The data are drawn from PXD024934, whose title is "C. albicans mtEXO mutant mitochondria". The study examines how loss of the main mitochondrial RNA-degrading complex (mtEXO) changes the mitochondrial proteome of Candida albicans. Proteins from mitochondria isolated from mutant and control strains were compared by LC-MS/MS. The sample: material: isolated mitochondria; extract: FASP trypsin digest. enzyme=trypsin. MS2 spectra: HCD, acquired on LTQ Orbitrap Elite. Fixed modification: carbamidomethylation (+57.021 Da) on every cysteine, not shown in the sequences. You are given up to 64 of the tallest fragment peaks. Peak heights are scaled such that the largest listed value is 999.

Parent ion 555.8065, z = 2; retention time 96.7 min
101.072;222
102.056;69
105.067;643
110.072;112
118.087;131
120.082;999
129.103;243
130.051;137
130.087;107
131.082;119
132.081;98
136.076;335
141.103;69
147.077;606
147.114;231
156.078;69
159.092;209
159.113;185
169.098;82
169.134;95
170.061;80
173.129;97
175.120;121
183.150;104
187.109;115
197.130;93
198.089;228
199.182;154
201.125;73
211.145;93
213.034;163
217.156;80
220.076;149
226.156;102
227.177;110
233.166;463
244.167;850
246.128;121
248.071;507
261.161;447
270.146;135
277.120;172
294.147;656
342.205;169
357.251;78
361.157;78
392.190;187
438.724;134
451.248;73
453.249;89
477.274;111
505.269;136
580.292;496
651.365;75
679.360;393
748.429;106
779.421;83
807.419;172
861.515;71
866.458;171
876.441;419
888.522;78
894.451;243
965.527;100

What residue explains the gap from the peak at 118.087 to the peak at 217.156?
The gap amounts to 99.069; the matching residue is valine (V) at residue mass 99.068.

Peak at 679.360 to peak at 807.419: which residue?
A gap of 128.059 fits glutamine (Q), residue mass 128.059.

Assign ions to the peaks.
y1+ +V (118.087); y2+ +V (217.156); b3+ +RFF (451.248); b4+ +E (580.292); b5+ +V (679.360); b6+ +Q (807.419); b7+ +S (894.451); b7-H2O+ (876.441); b7-H2O++ (438.724); a5+ (651.365); a6+ (779.421); a7+ (866.458); Q immonium (101.072); E immonium (102.056); F immonium (120.082)

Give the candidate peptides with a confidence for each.
1) RFFEVQSVV (almost certain)
Another precursor seems to contribute: SCIIDYIPK (2+), giving y1+ (147.114); y2+ (244.167); b2+ (248.071); y3+ (357.251); b3+ (361.157); y6+ (748.429); y7+ (861.515)